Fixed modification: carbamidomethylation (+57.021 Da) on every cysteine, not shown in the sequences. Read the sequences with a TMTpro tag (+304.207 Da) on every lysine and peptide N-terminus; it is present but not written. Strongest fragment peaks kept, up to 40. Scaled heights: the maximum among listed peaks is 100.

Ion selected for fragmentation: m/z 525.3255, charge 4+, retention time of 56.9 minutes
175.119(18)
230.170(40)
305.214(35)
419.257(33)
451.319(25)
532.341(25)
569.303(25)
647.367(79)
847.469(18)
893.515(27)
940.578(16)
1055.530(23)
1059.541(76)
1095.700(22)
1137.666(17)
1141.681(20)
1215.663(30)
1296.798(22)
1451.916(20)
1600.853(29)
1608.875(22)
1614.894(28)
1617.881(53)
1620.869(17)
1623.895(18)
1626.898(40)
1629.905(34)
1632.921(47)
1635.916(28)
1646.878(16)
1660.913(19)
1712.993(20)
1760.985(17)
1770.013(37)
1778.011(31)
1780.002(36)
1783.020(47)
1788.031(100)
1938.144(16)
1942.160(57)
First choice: NLDISRPDKK (99%)
PTMs: only the fixed ones
Monoisotopic mass: 2097.2728 Da
Error: +0.1 ppm
Share of listed intensity explained: 21%
Species: Mus musculus
Order not shown by the fragments: I4-R6, P7-D8
Ions assigned:
647.367 → b3
305.214 → cleaved tag
419.257 → b1
1215.663 → b8
451.319 → y1
532.341 → b2
1095.700 → y4
1451.916 → y7

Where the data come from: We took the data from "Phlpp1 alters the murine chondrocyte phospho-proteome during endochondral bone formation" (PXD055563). This sample is of Mus musculus origin. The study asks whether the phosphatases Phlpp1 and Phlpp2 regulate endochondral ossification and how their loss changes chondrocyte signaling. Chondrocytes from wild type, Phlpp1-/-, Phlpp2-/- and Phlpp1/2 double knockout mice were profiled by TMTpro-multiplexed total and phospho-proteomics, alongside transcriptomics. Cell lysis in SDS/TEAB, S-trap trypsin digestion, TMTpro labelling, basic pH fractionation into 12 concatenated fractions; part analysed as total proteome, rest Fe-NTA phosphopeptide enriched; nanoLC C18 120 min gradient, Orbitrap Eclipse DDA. The sample: material: chondrocytes; extract: total protein (unenriched); fraction: 01. Enzyme: trypsin.